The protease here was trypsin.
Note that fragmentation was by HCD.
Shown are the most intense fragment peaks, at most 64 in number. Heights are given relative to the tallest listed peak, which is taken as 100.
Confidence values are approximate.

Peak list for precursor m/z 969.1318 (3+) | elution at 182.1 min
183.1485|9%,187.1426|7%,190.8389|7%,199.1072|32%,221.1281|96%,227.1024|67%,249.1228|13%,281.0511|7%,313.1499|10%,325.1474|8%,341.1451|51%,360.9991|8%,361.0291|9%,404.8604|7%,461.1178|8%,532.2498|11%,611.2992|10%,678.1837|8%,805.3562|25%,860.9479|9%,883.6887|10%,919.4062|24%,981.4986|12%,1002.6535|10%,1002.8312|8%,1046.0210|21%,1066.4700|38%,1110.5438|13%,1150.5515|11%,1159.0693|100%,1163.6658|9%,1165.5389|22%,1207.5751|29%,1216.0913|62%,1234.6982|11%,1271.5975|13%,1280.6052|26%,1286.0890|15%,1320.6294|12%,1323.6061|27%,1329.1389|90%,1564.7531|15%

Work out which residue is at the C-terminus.
R, that is, arginine.

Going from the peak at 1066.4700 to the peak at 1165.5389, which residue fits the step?
The gap comes to 99.0689. The residue that fits is valine (V), residue mass 99.0684.

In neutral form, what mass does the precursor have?
Multiplying (m/z − 1.00728) by 3 gives a neutral mass of 2904.374 Da.

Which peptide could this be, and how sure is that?
TFPENPEEQLRGAISAVFNSWNNER (99%)

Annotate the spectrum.
199.1072 int PE-CO, 221.1281 a2, 227.1024 int PE, 249.1228 b2, 341.1451 int PEN, 532.2498 y4, 805.3562 y6, 919.4062 y7, 981.4986 y17 2+, 1046.0210 y18 2+, 1066.4700 y8, 1110.5438 y19 2+, 1150.5515 y20-NH3 2+, 1159.0693 y20 2+, 1165.5389 y9, 1207.5751 y21-NH3 2+, 1216.0913 y21 2+, 1271.5975 y22-H2O 2+, 1280.6052 y22 2+, 1320.6294 y23-NH3 2+, 1323.6061 y11, 1329.1389 y23 2+, 1564.7531 y14

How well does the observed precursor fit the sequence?
Calculation gives m/z 969.1336, hence an error of -1.9 ppm.

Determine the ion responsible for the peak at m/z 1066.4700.
The signal at m/z 1066.4700 corresponds to y8, namely the last 8 residues (FNSWNNER), charge 1+.

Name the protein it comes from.
Pyruvate, phosphate dikinase (ppd, Q8KBV0), residues 217 to 241.